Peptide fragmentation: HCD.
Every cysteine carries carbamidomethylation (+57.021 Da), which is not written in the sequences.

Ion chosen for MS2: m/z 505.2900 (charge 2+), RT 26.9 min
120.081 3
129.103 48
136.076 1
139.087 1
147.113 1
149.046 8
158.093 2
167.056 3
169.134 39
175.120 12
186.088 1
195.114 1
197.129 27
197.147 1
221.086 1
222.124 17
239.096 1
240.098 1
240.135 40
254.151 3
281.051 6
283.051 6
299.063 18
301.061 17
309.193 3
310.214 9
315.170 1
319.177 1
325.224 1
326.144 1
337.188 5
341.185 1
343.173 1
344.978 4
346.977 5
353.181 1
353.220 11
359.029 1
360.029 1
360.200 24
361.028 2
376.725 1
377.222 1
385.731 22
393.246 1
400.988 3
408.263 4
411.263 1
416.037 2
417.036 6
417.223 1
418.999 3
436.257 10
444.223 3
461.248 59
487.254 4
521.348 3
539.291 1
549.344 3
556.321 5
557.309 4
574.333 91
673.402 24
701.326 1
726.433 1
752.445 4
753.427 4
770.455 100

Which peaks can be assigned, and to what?
y1 = 175.12, y3 = 360.20, y4 = 461.25, y5 = 574.33, y6 = 673.40, y7 = 770.46, y7++ = 385.73, b2 = 240.14, b3 = 337.19, b4 = 436.26, b5 = 549.34, y1-NH3 = 158.09, y3-NH3 = 343.17, y4-NH3 = 444.22, y5-H2O = 556.32, y5-NH3 = 557.31, y7-H2O = 752.45, y7-NH3 = 753.43, y7-H2O++ = 376.73, y7-NH3++ = 377.22, b2-H2O = 222.12, b3-H2O = 319.18, a3 = 309.19, a4 = 408.26, a5 = 521.35, internal PV-CO = 169.13, internal GQ = 186.09, internal PV = 197.13, internal PVL = 310.21, internal KPV = 325.22, internal PVLT = 411.26

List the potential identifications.
  (pyro)-QKPVLTGQR - 0.90

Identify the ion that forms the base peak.
The peak at m/z 770.455 comes from y7, that is, the last 7 residues (PVLTGQR), charge 1+.

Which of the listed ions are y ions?
y1, y3, y4, y5, y6 and y7.

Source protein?
eIF5-mimic protein 1 (BZW2, Q9Y6E2), residues 5 to 13.

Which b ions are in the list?
b2, b3, b4 and b5.